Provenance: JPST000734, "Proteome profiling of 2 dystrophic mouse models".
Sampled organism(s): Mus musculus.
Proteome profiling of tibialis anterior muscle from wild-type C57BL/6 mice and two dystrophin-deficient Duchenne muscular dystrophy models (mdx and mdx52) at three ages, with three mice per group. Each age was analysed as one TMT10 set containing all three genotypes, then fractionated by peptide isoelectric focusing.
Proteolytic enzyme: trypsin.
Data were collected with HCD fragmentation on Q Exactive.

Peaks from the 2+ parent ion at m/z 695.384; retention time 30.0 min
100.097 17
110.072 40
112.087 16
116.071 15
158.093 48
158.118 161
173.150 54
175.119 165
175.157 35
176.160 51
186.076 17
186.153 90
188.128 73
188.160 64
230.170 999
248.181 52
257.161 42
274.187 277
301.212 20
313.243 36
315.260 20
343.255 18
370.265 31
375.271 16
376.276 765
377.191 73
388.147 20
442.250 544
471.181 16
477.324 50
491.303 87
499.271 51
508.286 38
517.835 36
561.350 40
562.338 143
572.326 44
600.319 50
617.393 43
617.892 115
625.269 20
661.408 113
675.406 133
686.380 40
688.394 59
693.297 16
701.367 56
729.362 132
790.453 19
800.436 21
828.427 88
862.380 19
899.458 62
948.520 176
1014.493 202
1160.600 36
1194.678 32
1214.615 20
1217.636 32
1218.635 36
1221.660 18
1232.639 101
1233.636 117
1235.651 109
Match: [TMT6plex]-PDGTEVADK[TMT6plex] (prob. 0.99)
PTMs: a TMT 6/10/11-plex tag on the N-terminus and a TMT 6/10/11-plex tag on K9
Chemical formula: C54[13C]8H102N12[15N]2O21
Calculated mass: 1388.7553 Da
Share of listed intensity explained: 59%
Backbone bonds with an ion: 7 of 8
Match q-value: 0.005
Neutral mass: 1388.753 Da
Order not fixed by the main ion series: P1-D2
Fragment assignments: {"230.170": "tag ion", "376.276": "y1", "442.250": "b2", "1014.493": "b8", "948.520": "y7", "562.338": "y3", "729.362": "b5", "661.408": "y4", "828.427": "b6", "491.303": "y2", "899.458": "b7", "701.367": "a5", "499.271": "b3", "600.319": "b4", "572.326": "a4", "686.380": "prec-H2O++", "800.436": "a6", "790.453": "y5"}